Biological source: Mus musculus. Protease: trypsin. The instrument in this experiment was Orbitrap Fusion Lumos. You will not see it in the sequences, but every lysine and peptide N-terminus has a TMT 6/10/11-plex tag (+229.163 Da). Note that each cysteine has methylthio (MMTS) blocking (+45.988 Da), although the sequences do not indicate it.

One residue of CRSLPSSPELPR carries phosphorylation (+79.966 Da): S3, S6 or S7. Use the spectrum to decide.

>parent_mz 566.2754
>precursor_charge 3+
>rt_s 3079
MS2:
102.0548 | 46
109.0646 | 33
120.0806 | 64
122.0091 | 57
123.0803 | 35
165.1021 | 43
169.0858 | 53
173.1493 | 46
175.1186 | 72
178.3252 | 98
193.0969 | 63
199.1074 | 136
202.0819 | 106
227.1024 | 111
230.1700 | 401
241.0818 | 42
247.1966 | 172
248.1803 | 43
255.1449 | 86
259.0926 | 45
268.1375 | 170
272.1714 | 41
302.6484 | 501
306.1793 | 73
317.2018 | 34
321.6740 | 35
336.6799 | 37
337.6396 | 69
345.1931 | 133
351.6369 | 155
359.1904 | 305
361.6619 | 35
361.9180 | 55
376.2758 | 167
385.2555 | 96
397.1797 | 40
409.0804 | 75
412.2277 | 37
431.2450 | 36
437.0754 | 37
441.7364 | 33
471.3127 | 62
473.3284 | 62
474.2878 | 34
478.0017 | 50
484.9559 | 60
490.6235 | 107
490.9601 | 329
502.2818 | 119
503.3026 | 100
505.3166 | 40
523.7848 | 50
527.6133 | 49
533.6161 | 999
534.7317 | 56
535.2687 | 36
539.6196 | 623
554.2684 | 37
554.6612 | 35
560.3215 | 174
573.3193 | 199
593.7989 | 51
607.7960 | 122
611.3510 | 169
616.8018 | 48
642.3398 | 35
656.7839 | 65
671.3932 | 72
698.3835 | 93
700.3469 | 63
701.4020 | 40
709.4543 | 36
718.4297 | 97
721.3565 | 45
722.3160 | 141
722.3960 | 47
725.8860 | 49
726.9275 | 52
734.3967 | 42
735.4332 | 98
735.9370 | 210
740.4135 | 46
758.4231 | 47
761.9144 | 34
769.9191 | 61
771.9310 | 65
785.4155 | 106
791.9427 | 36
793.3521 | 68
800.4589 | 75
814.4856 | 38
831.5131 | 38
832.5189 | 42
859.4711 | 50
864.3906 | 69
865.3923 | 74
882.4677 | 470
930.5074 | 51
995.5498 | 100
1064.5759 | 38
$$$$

b(3)(2+) at 351.6369, y(7) at 785.4155 and y(8) at 882.4677 will fit S3 but will not fit S6. b(3)(2+) at 351.6369, y(7) at 785.4155 and y(8) at 882.4677 will fit S3 but will not fit S7. It is on S3, making the peptide CRS[+79.9663]LPSSPELPR.

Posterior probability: 0.99
Peak annotations: imm E 102.05, y(1) 175.12, cleaved tag 230.17, y(2)-NH3 255.14, b(2)(2+) 268.14, y(2) 272.17, b(3)-H3PO4(2+) 302.65, y(5)(2+) 306.18, b(3)(2+) 351.64, b(4)-H3PO4(2+) 359.19, y(3) 385.26, y(8)(2+) 441.74, parent-H3PO4(3+) 533.62, b(7)-H2O(2+) 534.73, b(2) 535.27, b(9)-H3PO4(2+) 607.80, y(5) 611.35, b(9)(2+) 656.78, y(6) 698.38, y(7) 785.42, y(8) 882.47, y(9) 995.55, y(10)-H3PO4 1064.58